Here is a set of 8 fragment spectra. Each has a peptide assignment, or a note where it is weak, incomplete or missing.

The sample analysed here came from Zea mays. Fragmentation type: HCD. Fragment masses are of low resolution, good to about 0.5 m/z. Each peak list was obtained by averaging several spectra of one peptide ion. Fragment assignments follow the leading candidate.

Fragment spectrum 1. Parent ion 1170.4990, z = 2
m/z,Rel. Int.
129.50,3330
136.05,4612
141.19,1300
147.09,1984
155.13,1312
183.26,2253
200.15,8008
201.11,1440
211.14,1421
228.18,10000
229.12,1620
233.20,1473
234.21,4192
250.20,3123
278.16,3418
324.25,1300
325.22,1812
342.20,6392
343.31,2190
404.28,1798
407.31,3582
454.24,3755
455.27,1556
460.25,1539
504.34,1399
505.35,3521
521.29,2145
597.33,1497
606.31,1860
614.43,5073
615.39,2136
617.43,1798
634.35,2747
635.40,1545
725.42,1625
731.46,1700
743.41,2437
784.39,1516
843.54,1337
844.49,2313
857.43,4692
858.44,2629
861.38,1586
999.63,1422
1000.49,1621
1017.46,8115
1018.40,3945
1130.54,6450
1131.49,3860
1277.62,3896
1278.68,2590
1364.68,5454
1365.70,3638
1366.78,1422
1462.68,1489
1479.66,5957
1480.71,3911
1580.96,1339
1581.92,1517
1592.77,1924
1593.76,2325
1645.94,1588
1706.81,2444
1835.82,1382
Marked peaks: 136.05 -> Y immonium, 147.09 -> y1, 200.15 -> a2, 211.14 -> b2-17, 228.18 -> b2, 234.21 -> y2, 324.25 -> b3-18, 325.22 -> b3-17, 342.20 -> b3, 454.24 -> y4, 455.27 -> y4 13C, 505.35 -> b4, 597.33 -> y5-17, 606.31 -> a5, 614.43 -> y5, 615.39 -> y5 13C, 617.43 -> b5-17, 634.35 -> b5, 725.42 -> y6-18, 731.46 -> b6-17 or y12-18(2+), 743.41 -> y6, 843.54 -> b7-18, 844.49 -> b7-17, 857.43 -> y7, 858.44 -> y7 13C, 861.38 -> b7, 1017.46 -> y8, 1018.40 -> y8 13C, 1130.54 -> y9, 1131.49 -> y9 13C, 1277.62 -> y10, 1278.68 -> y10 13C, 1364.68 -> y11, 1365.70 -> y11 13C, 1462.68 -> y12-17, 1479.66 -> y12, 1480.71 -> y12 13C, 1592.77 -> y13, 1593.76 -> y13 13C, 1706.81 -> y14, 1835.82 -> y15
Likeliest peptide: NINYENLDSFLC[Carbamidomethyl]NEC[Carbamidomethyl]GYSK
Est. probability: 0.99
Matched intensity: 76%

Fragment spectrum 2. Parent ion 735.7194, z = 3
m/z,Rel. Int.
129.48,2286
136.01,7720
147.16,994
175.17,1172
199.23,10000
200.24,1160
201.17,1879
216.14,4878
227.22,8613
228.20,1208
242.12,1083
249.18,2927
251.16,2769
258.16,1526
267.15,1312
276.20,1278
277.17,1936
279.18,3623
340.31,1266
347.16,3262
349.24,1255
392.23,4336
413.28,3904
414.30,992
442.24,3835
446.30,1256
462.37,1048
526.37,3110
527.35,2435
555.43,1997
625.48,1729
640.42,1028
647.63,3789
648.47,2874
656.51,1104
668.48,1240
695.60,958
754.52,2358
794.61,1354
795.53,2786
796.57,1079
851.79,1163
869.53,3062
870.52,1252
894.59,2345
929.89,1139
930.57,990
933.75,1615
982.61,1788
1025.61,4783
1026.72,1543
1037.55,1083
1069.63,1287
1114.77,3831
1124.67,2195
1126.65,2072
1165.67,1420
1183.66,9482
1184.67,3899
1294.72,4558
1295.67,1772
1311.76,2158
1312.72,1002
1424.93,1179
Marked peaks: 136.01 -> Y immonium, 147.16 -> y1, 199.23 -> a2, 227.22 -> b2, 258.16 -> y2-18, 276.20 -> y2, 340.31 -> b3, 413.28 -> y3, 414.30 -> y3 13C, 526.37 -> y4, 625.48 -> y5, 656.51 -> y12(2+), 754.52 -> y6, 794.61 -> y14(2+), 869.53 -> y7, 870.52 -> y7 13C, 894.59 -> b7, 933.75 -> y16(2+), 982.61 -> y8, 1037.55 -> y18-18(2+), 1069.63 -> y9, 1126.65 -> y10, 1165.67 -> y11-18, 1183.66 -> y11, 1184.67 -> y11 13C, 1311.76 -> y12, 1312.72 -> y12 13C, 1424.93 -> y13
Likeliest peptide: LLIYDYLQGGSLDEVLHEK
Est. probability: 0.99
Matched intensity: 49%

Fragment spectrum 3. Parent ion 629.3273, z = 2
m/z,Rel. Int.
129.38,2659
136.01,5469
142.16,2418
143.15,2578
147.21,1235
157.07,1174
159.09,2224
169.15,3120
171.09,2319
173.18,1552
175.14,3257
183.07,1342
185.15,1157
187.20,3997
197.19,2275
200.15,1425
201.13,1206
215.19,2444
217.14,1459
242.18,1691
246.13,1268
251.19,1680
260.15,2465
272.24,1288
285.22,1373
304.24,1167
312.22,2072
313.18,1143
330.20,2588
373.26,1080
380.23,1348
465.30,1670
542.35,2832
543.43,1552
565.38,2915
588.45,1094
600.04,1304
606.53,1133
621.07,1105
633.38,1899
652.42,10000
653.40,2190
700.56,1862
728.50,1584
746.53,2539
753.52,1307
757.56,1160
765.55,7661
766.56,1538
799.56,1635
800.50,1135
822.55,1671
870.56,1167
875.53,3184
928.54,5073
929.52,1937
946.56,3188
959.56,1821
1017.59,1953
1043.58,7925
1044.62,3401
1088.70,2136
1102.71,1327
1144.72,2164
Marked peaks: 136.01 -> Y immonium, 175.14 -> y1, 187.20 -> a2, 197.19 -> b2-18, 215.19 -> b2, 312.22 -> b3-18, 330.20 -> b3, 465.30 -> a4, 565.38 -> y4, 588.45 -> b5-18, 652.42 -> y5, 653.40 -> y5 13C, 765.55 -> y6, 766.56 -> y6 13C, 928.54 -> y7, 929.52 -> y7 13C, 1043.58 -> y8, 1044.62 -> y8 13C, 1144.72 -> y9
Likeliest peptide: LTDYLSYQVR
Est. probability: 0.99
Matched intensity: 47%

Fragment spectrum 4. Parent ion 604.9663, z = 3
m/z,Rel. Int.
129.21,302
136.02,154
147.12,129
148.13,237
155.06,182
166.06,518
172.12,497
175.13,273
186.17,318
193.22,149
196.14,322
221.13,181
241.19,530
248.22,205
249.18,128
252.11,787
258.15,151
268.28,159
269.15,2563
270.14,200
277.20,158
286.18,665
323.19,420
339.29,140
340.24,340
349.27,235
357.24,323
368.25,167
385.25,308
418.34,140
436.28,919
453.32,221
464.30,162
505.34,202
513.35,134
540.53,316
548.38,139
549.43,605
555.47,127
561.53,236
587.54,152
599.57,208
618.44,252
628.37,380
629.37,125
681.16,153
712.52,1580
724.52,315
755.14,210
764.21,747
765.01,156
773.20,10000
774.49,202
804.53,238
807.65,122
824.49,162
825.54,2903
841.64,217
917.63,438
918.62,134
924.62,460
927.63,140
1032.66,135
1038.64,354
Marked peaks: 175.13 -> y1, 241.19 -> a2, 269.15 -> b2, 286.18 -> y2-17, 453.32 -> b4, 618.44 -> y5, 724.52 -> y13(2+), 773.20 -> y14(2+), 804.53 -> y7, 841.64 -> y15(2+), 917.63 -> y8, 918.62 -> y8 13C
Likeliest peptide: MHPSGRDDISVLAMQR
Est. probability: 0.99
Matched intensity: 47%

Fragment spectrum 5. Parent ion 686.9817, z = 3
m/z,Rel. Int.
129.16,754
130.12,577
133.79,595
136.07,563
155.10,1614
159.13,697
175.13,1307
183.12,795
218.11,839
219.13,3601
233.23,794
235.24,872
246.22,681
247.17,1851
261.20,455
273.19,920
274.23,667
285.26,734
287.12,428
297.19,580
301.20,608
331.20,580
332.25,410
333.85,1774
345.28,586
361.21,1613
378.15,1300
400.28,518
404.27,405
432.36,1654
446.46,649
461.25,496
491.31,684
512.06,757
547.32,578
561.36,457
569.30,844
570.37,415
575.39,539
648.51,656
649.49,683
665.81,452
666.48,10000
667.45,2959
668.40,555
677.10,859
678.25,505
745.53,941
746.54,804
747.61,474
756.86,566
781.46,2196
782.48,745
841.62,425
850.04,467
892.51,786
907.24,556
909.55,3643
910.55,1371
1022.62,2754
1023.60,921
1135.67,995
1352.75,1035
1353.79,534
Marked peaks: 159.13 -> W immonium, 175.13 -> y1, 219.13 -> a2, 247.17 -> b2, 285.26 -> y5(2+), 333.85 -> y6(2+), 345.28 -> y3, 361.21 -> b3, 432.36 -> y4, 512.06 -> y9(2+), 547.32 -> b4, 569.30 -> y5, 570.37 -> y5 13C, 649.49 -> y6-17, 666.48 -> y6, 667.45 -> y6 13C, 677.10 -> y12(2+), 756.86 -> y13(2+), 781.46 -> y7, 782.48 -> y7 13C, 850.04 -> y14(2+), 892.51 -> y8-17, 909.55 -> y8, 910.55 -> y8 13C, 1022.62 -> y9, 1023.60 -> y9 13C, 1135.67 -> y10, 1352.75 -> y12, 1353.79 -> y12 13C
Likeliest peptide: M[Oxidation]VNWC[Carbamidomethyl]GC[Carbamidomethyl]IIQDPHSAVR
Est. probability: 0.99
Matched intensity: 67%

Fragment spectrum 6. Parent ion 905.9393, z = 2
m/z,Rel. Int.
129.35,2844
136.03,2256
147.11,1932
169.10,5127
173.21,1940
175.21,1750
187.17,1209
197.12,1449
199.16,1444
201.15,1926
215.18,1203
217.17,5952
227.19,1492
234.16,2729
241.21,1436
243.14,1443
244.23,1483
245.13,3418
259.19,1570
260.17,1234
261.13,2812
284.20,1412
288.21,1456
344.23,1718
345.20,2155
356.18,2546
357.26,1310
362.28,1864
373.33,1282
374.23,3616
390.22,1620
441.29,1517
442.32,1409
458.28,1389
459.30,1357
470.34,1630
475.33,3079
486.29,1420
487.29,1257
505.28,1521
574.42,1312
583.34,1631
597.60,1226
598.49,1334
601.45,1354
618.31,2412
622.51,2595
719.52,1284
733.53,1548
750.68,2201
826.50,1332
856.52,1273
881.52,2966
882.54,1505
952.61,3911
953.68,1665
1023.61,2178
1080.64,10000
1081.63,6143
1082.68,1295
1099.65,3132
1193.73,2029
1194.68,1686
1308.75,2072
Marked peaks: 147.11 -> y1, 217.17 -> a2, 227.19 -> b2-18, 234.16 -> y2, 245.13 -> b2, 344.23 -> y3-18, 356.18 -> b3-18, 362.28 -> y3, 374.23 -> b3, 475.33 -> y4, 597.60 -> y11(2+), 618.31 -> b5, 622.51 -> y5, 719.52 -> y13(2+), 881.52 -> y7, 882.54 -> y7 13C, 952.61 -> y8, 953.68 -> y8 13C, 1023.61 -> y9, 1080.64 -> y10, 1081.63 -> y10 13C, 1193.73 -> y11, 1194.68 -> y11 13C, 1308.75 -> y12
Likeliest peptide: LMEEDIGAAMQFLQSK
Est. probability: 0.99
Matched intensity: 51%

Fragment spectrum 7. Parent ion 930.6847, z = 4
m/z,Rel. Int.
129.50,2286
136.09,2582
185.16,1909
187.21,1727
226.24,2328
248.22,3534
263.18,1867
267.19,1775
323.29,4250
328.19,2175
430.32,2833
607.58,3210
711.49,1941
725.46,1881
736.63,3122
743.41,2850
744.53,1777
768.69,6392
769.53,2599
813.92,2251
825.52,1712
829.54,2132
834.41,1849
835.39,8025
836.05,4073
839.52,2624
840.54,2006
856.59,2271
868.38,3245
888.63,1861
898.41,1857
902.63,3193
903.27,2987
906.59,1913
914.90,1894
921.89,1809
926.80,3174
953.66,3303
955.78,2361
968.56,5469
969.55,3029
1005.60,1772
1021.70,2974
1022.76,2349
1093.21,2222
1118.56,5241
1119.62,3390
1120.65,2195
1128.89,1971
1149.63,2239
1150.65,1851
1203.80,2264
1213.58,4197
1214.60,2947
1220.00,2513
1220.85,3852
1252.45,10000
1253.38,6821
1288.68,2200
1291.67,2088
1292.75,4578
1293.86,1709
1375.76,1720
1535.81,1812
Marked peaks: 136.09 -> Y immonium, 248.22 -> y2, 607.58 -> y10(2+), 743.41 -> b7, 744.53 -> b7 13C, 768.69 -> y13(2+), 825.52 -> y7, 835.39 -> y21(3+), 839.52 -> b8-17 or b15(2+), 856.59 -> b8, 868.38 -> y22(3+), 906.59 -> y23(3+), 953.66 -> y16(2+), 955.78 -> y24(3+) or b17-18(2+), 1093.21 -> b19(2+), 1118.56 -> b10, 1119.62 -> b10 13C, 1203.80 -> y20(2+), 1213.58 -> y10, 1214.60 -> y10 13C, 1252.45 -> y21(2+), 1535.81 -> y13
Likeliest peptide: LPDDSNTLFDVPSFEHLQEPPKPYQSNNM[Oxidation]DTK
Est. probability: 0.90
Matched intensity: 42%

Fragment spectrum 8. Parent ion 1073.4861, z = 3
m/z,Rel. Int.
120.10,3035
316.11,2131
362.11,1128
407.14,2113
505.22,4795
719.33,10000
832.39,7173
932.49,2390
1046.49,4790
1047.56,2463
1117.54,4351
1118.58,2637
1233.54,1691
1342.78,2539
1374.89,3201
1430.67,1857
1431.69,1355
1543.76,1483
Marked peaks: 120.10 -> F immonium, 505.22 -> y4, 719.33 -> y6, 832.39 -> y7, 1046.49 -> y9, 1047.56 -> y9 13C, 1117.54 -> y10, 1118.58 -> y10 13C, 1374.89 -> y24(2+)
Likeliest peptide: M[Oxidation]C[Carbamidomethyl]YSNFNDIIHSIIDM[Oxidation]DADVITIENSR
Est. probability: 0.60